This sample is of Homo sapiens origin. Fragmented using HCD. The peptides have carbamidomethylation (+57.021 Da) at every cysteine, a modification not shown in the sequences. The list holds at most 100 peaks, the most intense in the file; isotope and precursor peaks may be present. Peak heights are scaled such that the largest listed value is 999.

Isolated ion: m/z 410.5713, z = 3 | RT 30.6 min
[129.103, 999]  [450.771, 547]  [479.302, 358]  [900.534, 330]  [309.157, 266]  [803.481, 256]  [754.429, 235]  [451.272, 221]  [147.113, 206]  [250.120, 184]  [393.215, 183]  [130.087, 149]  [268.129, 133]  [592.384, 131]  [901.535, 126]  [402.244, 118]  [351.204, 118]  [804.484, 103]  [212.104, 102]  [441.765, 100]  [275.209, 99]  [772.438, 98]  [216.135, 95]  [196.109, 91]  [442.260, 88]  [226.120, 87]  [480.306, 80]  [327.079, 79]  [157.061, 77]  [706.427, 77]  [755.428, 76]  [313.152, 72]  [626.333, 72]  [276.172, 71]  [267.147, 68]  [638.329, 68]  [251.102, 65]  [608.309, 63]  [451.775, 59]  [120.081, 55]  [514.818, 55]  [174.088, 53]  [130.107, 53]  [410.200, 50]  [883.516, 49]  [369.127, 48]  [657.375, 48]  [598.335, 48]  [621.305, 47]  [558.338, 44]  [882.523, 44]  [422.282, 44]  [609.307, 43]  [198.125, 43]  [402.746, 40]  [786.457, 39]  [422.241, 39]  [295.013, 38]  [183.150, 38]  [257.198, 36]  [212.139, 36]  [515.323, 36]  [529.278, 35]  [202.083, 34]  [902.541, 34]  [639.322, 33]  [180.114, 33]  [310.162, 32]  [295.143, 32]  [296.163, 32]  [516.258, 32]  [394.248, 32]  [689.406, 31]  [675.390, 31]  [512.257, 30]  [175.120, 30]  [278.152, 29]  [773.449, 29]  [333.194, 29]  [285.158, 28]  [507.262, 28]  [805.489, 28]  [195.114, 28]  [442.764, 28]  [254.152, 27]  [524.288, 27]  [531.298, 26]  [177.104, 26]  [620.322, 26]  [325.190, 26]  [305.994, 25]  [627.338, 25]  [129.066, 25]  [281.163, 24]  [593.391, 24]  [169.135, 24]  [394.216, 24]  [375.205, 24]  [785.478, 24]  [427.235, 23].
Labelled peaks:
ion	m/z
y1 +K	147.113
y2 +K	275.209
y3 +F	422.282
y4 +G	479.302
y5 +I	592.384
y6 +N	706.427
y7 +P	803.481
y7^2	402.244
y8 +P	900.534
y8^2	450.771
y9^2 +K	514.818
y10^2 +S	558.338
b2 +NS	202.083
b4 +KP	427.235
b5 +P	524.288
b6 +N	638.329
y1-H2O	129.103
y1-NH3	130.087
y2-H2O	257.198
y6-NH3	689.406
y7-NH3	786.457
y8-NH3	883.516
y8-NH3^2	442.260
b3-NH3	313.152
b5-NH3	507.262
b6-H2O	620.322
b6-NH3	621.305
a2	174.088
internal-NIG	285.158
internal-PPN	309.157
internal-PNI	325.190
internal-GFK	333.194
internal-PPNI	422.241
internal-PNIGF	529.278
internal-PPNIGF	626.333
internal-PNIGFK	657.375
F immonium	120.081
y1-H2O 13C	130.107
internal-PPN 13C	310.162
y7^2 13C	402.746
y8-NH3^2 13C	442.764
y8^2 13C	451.272
y8^2 13C2	451.775
y4 13C	480.306
y9^2 13C	515.323
y5 13C	593.391
internal-PPNIGF 13C	627.338
y7 13C	804.484
y7 13C2	805.489
y8 13C	901.535
y8 13C2	902.541
Sequence: NSKPPNIGFKK, 0.99
Modified residues: none; Formula: C56H92N16O15; Monoisotopic mass: 1228.6928 Da; Error: -0.6 ppm; Share of listed intensity explained: 65%; Cleavages seen: 10 of 10; Organism: Homo sapiens; Neutral mass: 1228.692 Da; Order not shown by the fragments: none